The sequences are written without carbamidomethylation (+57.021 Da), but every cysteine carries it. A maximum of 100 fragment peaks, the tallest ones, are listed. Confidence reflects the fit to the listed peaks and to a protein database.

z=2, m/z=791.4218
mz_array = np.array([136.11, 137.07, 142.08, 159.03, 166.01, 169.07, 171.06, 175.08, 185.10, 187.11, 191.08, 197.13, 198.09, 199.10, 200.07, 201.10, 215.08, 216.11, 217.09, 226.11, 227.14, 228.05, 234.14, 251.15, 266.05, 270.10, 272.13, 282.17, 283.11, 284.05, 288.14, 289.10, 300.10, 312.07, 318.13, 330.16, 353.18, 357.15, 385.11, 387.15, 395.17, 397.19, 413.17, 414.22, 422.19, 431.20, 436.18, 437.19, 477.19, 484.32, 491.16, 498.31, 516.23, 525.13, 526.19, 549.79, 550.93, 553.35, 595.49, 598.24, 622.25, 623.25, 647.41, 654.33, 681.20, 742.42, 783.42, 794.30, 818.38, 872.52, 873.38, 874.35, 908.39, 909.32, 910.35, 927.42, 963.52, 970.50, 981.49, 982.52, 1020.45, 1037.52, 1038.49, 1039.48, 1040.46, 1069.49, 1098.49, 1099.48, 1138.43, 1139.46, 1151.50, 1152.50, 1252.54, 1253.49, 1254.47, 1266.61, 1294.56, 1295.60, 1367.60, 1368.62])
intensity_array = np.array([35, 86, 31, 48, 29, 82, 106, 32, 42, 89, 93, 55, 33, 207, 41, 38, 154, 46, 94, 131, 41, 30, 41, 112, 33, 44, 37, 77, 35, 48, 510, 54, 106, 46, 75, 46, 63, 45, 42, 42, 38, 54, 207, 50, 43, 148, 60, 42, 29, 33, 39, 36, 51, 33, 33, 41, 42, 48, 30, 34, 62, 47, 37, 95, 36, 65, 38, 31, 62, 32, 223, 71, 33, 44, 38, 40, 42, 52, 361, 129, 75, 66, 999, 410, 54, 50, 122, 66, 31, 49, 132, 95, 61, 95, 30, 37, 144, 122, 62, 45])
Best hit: ITDTIGPTETSIAPR(+10)
Posterior probability: 99%
Next best: none close
Elemental formula: C61[13C]6H114N14[15N]4O25; Precursor error: +0.3 ppm; Matched intensity: 46%; Backbone bonds with an ion: 11 of 14; From protein: BMP-2-inducible protein kinase (BMP2K, Q9NSY1); Protein positions: 357-371; Species: Homo sapiens; Precursor neutral mass: 1580.829 Da
Peak assignments:
  185.10 y1
  187.11 a2
  197.13 b2-H2O
  215.08 b2
  282.17 y2
  312.07 b3-H2O
  330.16 b3
  353.18 y3
  413.17 b4-H2O
  414.22 b4-H2O 13C
  431.20 b4
  516.23 a5
  526.19 b5-H2O
  553.35 y5
  654.33 y6
  783.42 y7
  963.52 y9-H2O
  981.49 y9
  982.52 y9 13C
  1020.45 y10-H2O
  1038.49 y10
  1039.48 y10 13C
  1098.49 b11-H2O
  1099.48 b11-H2O 13C
  1151.50 y11
  1152.50 y11 13C
  1252.54 y12
  1367.60 y13
  1368.62 y13 13C

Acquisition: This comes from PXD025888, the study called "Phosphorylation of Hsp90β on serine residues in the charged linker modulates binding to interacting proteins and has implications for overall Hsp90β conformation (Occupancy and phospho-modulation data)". Species of origin: Homo sapiens. Instrument | Orbitrap Fusion. Fragments were measured at unit resolution, so match them within 0.5 m/z.